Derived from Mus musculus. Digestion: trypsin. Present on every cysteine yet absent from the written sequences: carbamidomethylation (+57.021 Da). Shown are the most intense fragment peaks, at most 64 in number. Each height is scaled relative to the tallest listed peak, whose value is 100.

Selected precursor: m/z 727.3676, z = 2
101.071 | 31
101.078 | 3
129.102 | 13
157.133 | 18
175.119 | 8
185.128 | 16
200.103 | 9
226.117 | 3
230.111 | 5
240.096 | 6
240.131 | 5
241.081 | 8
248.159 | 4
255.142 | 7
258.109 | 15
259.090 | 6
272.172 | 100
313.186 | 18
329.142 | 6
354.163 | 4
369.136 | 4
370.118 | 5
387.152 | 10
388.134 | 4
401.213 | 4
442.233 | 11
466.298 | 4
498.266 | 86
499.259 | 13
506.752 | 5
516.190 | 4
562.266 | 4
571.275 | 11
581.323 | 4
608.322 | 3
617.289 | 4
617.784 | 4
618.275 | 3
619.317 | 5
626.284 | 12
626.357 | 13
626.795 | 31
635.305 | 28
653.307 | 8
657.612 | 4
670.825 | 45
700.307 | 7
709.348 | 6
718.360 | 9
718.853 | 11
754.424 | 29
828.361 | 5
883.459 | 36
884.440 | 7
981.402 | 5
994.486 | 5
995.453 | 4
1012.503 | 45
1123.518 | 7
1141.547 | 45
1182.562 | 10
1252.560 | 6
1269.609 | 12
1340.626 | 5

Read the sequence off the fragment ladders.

For precursor m/z 727.3676 and charge 2+: neutral mass 1452.721 Da.

Series: y; read from: C-terminus; start: water plus a proton (19.018):
y1 175.119: +156.101 = R
y2 272.172: +97.053 = P
y3 401.213: +129.041 = E
y4 498.266: +97.053 = P
y5 626.357: +128.091 = K
y6 754.424: +128.067 = Q
y7 883.459: +129.035 = E
y8 1012.503: +129.044 = E
y9 1141.547: +129.044 = E
y10 1269.609: +128.062 = Q
y11 1340.626: +71.017 = A
From the final y ion to the full peptide (MH+): 113.10 = L/I

b ions: N-terminus first, starting mass one proton (1.007):
b2 185.128: +184.121 = a gap that fits A + L/I (order open)
b3 313.186: +128.058 = Q
b4 442.233: +129.047 = E
b5 571.275: +129.042 = E
b6 700.307: +129.032 = E
b7 828.361: +128.054 = Q
b(n) 1182.562: +354.201 = an unresolved gap
Interval from the last b ion to the full peptide (MH+ less H2O): 253.16 = a gap that fits P + R (order open)

With a calculated mass of 1452.721 Da, LAQEEEQKPEPR is the matched peptide. The ladders do not distinguish L from I.

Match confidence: 99%
Interpreted peaks: 272.172 (y(2)); 498.266 (y(4)); 1141.547 (y(9)); 1012.503 (y(8)); 670.825 (y(11)++); 883.459 (y(7)); 626.795 (y(10)-NH3++); 101.071 (Q immonium); 754.424 (y(6)); 635.305 (y(10)++); 313.186 (b(3)); 157.133 (a(2)); 185.128 (b(2)); 258.109 (internal QE); 626.357 (y(5)); 1269.609 (y(10)); 718.853 (parent-NH3++); 571.275 (b(5)); 442.233 (b(4)); 387.152 (internal QEE); 1182.562 (b(10)); 200.103 (internal AQ); 718.360 (parent-H2O++); 175.119 (y(1)); 241.081 (internal EE-H2O); 255.142 (y(2)-NH3); 700.307 (b(6)); 240.096 (internal QE-H2O); 329.142 (internal AQE); 259.090 (internal EE); 828.361 (b(7)); 994.486 (y(8)-H2O); 506.752 (y(8)++); 1340.626 (y(11)); 230.111 (internal QE-CO); 401.213 (y(3)); 562.266 (y(9)-H2O++); 516.190 (internal QEEE); 388.134 (internal EEE)